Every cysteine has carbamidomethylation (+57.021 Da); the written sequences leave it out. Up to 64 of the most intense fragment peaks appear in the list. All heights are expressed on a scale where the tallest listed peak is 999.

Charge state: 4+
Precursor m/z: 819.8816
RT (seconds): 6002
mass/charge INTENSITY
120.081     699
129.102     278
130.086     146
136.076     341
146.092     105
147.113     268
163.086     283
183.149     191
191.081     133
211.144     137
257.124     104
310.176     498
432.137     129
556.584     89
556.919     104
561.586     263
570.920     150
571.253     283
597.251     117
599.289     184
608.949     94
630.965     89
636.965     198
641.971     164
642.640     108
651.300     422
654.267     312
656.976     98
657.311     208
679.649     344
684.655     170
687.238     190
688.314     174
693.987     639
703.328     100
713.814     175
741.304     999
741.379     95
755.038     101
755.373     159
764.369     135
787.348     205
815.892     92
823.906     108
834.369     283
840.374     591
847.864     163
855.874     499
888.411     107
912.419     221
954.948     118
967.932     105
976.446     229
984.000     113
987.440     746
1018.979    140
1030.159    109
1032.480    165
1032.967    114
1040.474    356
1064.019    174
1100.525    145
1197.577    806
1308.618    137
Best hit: [Carbamyl]-FDEHDGPVRGICFHIQQPLFVSGGDDYK, 0.55
Observed mass: 3275.497 Da
Fragment assignments: 120.081 immonium F | 129.102 y1-H2O | 130.086 y1-NH3 | 136.076 immonium Y | 147.113 y1 | 163.086 a1 | 183.149 int. PL-CO | 191.081 b1 | 211.144 int. PL | 257.124 int. QQ | 310.176 y2 | 570.920 b14(3+) | 571.253 b14(3+)+i | 597.251 y5 | 599.289 y11(2+) | 651.300 b16(3+) | 654.267 y6 | 687.238 b5 | 693.987 b17(3+) | 713.814 b12(2+) | 741.304 y7 | 787.348 b13(2+) | 840.374 y8 | 855.874 b14(2+) | 912.419 b15(2+) | 967.932 b16-NH3(2+) | 976.446 b16(2+) | 987.440 y9 | 1040.474 b17(2+) | 1100.525 y10 | 1197.577 y11 | 1308.618 y12-NH3

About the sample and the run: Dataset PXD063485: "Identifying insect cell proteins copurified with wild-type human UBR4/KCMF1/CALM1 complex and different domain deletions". Sample from Trichoplusia ni. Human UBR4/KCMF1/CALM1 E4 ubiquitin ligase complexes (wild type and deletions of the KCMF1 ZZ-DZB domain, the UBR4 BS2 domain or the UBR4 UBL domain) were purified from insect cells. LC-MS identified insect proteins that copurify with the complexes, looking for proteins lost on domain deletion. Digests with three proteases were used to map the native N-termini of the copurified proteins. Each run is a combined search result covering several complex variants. The sample: strain: High Five cells; material: purified recombinant human UBR4/KCMF1/CALM1 complex with copurified insect proteins; extract: HisTrap affinity and size-exclusion purification. The proteins underwent trypsin digestion. Spectra from Orbitrap Exploris 480, fragmentation method HCD.